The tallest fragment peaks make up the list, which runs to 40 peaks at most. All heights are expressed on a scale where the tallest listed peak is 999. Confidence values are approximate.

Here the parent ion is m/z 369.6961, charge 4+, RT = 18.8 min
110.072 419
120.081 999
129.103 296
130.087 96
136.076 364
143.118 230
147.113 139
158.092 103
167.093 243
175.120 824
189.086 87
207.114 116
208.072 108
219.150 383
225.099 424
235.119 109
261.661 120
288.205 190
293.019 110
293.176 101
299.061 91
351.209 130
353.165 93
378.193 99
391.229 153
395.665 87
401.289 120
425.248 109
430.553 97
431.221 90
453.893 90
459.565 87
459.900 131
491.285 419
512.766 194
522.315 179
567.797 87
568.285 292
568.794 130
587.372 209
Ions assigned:
| m/z | ion |
|---|---|
| 175.120 | y(1) |
| 288.205 | y(2) |
| 401.289 | y(3) |
| 587.372 | y(4) |
| 391.229 | y(5)^2 |
| 512.766 | y(8)^2 |
| 430.553 | y(10)^3 |
| 459.565 | y(11)^3 |
| 158.092 | y(1)-NH3 |
| 567.797 | y(9)-H2O^2 |
| 568.285 | y(9)-NH3^2 |
| 110.072 | immonium H |
| 459.900 | y(11)^3 isotope |
Suggested sequence: VSHQAGDH[Carbamidomethyl]WLIR (confidence 80%)
Observed mass: 1474.755 Da

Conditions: The sample analysed here came from Homo sapiens. Sample conditions: material: kidney biopsy, formalin-fixed paraffin-embedded; clinical group: focal segmental glomerulosclerosis (children). The protease used was trypsin. Fragment spectra were generated by HCD and measured on Q Exactive HF.